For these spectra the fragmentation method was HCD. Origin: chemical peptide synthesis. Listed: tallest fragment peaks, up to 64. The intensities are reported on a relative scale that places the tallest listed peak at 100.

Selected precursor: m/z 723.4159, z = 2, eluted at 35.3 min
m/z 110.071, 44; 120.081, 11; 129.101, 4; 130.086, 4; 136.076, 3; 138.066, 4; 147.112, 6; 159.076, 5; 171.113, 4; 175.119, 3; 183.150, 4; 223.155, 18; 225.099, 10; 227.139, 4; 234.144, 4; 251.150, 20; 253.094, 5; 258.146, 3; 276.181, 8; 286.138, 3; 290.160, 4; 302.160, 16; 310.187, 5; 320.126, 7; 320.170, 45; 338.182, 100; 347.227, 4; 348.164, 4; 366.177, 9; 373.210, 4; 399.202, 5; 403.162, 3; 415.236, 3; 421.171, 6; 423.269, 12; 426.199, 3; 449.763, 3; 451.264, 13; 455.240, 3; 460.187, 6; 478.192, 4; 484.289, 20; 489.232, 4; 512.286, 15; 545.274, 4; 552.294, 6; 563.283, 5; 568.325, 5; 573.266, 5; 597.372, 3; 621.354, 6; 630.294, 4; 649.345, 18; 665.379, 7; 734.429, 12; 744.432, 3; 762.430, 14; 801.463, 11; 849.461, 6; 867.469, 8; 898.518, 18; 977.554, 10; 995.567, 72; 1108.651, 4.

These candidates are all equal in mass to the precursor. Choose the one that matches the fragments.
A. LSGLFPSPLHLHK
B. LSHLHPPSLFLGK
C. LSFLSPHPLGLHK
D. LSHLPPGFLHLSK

The peptide is LSHLPPGFLHLSK (D).

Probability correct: 99%
Peak assignments: 147.112: y(1), 234.144: y(2), 347.227: y(3), 484.289: y(4), 597.372: y(5), 744.432: y(6), 801.463: y(7), 898.518: y(8), 449.763: y(8)++, 995.567: y(9), 1108.651: y(10), 338.182: b(3), 451.264: b(4), 849.461: b(8), 129.101: y(1)-H2O, 130.086: y(1)-NH3, 977.554: y(9)-H2O, 320.170: b(3)-H2O, 310.187: a(3), 423.269: a(4), 223.155: int HL-CO, 225.099: int SH, 251.150: int HL, 399.202: int PPGF, 415.236: int PGFL, 455.240: int GFLH, 512.286: int PPGFL, 552.294: int PGFLH, 649.345: int PPGFLH, 665.379: int PGFLHL, 110.071: imm H, 120.081: imm F